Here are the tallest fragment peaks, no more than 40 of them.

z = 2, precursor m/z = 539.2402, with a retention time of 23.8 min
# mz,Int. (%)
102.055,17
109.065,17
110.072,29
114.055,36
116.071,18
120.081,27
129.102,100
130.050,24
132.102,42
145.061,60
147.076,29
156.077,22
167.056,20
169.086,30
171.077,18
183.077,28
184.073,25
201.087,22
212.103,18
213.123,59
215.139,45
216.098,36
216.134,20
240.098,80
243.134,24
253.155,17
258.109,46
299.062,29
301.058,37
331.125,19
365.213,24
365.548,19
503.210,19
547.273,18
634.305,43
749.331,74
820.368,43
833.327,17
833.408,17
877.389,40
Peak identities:
mz,ion
132.102,y1
547.273,y5
634.305,y6
749.331,y7
820.368,y8
877.389,y9
114.055,b1
201.087,b2
258.109,b3
183.077,b2-18
240.098,b3-18
216.098,internal SGA
331.125,internal SGAD
Peptide: (ac)-ASGADSKGDDL
How sure: high, 99%
PTMs: acetylation on the N-terminus | Calculated mass: 1076.4622 Da | Mass error: +3.4 ppm | Matched intensity: 40% | Bond coverage: 7 of 10 | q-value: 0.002 | Source protein: Transitional endoplasmic reticulum ATPase (Vcp, Q01853) | Position in protein: 2-12 | Protein's organism: Mus musculus | Measured neutral mass: 1076.466 Da

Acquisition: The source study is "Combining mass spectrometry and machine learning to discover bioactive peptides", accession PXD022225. Sample: Mus musculus. Sample conditions: material: brain; strain: C57BL/KS; genotype: Lepr db/+; health: lean control; time: age 15 weeks. Prep note: protease digestion skipped. Fragmentation type: HCD.